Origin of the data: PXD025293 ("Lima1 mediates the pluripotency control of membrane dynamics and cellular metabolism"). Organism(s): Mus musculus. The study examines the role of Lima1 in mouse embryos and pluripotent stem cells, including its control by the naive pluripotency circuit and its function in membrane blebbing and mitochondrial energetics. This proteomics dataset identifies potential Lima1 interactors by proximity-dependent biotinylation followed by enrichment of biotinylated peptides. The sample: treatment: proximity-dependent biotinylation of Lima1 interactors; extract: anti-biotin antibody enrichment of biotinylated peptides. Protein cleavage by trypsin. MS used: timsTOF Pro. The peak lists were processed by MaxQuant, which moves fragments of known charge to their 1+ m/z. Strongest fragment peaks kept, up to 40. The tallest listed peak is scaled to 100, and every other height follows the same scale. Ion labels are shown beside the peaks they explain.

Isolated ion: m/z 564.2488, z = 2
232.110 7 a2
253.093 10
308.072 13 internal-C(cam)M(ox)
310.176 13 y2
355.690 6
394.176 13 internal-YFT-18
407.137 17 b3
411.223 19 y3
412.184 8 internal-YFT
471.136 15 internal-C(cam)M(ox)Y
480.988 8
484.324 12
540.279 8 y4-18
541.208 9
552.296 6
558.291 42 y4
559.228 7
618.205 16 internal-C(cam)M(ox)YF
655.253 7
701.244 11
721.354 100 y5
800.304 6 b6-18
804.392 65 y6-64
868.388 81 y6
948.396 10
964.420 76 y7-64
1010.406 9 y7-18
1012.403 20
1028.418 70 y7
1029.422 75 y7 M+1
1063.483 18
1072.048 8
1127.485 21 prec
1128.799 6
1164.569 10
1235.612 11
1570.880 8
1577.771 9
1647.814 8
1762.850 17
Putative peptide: VC(cam)M(ox)YFTYK (0.99)
Modifications: carbamidomethylation on C2 and oxidation on M3 | Formula: C52H74N10O14S2 | Monoisotopic mass: 1126.4827 Da | Mass error: +0.3 ppm | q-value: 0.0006 | Protein match: Elongin-C (Eloc, P83940) | Neutral mass: 1126.483 Da | Order taken from the database: Y7-K8